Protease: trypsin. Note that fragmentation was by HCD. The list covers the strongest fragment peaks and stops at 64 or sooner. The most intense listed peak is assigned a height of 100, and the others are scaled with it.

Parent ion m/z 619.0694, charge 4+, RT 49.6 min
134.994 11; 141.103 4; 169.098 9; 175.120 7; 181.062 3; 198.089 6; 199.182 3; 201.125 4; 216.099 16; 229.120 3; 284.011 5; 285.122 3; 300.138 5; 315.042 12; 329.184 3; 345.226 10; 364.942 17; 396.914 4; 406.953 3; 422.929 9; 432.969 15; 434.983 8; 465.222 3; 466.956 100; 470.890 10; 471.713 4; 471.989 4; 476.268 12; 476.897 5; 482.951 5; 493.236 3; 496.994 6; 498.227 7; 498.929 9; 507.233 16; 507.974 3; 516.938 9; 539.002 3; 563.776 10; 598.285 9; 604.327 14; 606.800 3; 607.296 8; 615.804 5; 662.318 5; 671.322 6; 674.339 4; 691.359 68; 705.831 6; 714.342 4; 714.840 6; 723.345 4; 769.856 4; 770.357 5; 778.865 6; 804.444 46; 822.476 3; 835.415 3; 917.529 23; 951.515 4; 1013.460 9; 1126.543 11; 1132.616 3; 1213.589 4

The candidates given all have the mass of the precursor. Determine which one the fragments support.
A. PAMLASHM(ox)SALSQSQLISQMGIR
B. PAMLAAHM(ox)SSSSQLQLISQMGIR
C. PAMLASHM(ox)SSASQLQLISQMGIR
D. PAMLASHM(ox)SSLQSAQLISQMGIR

Answer: A
In terms of matched b and y ions, the counts are 20 for A, 14 for B, 13 for C and 13 for D.

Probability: 0.95
Runners-up: PAM(ox)LASHMSALSQSQLISQMGIR [0.05]
Peaks accounted for (first sequence):
mz,ion
141.10,a2
169.10,b2
175.12,y1
198.09,internal-SQ-18
201.13,internal-LS
216.10,internal-SQ
300.14,b3
329.18,internal-LSQ
345.23,y3
471.71,b9(2+)
476.27,y4
498.23,b10-18(2+)
507.23,b10(2+)
563.78,b11(2+)
598.29,b12-18(2+)
604.33,y5
607.30,b12(2+)
662.32,b13-18(2+)
671.32,b13(2+)
674.34,y6-17
691.36,y6
705.83,b14-18(2+)
714.84,b14(2+)
769.86,b15-18(2+)
770.36,b15-17(2+)
778.87,b15(2+)
804.44,y7
835.42,b16(2+)
917.53,y8
1013.46,b10
1126.54,b11
1132.62,y10